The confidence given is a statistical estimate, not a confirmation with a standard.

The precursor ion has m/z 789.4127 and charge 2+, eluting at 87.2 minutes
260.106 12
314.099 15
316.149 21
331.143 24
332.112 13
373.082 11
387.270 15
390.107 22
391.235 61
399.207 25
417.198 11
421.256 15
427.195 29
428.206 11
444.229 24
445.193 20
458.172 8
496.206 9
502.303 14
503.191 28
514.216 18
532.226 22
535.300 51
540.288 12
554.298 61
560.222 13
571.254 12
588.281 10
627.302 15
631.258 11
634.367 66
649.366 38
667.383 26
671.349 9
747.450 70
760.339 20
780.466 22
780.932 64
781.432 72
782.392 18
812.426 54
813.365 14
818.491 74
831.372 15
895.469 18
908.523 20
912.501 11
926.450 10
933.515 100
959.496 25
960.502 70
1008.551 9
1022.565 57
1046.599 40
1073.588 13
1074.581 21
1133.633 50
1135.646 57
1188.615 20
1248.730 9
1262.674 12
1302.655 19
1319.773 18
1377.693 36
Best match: TVDESLS[Formyl]ALVNFVR
Chance of being right: 80%
Competing matches: something else (confidence 20%)
Neutral mass: 1576.811 Da
Explained peaks: internal DES-H2O 314.099, b3 316.149, internal DES 332.112, a4 417.198, y3 421.256, b4 445.193, b5-H2O 514.216, b5 532.226, y4 535.300, b6-H2O 627.302, y5 634.367, y6 747.450, b7 760.339, b8-H2O 813.365, y7 818.491, b8 831.372, b9-H2O 926.450, y8 933.515, y9 1046.599, y10 1133.633, y11 1262.674, y12 1377.693

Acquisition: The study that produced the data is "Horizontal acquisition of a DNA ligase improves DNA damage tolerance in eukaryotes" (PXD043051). Derived from Adineta vaga. Experimental condition: material: whole animal soluble protein extract. The protein sample was treated with trypsin for digestion. Acquisition instrument: timsTOF Pro.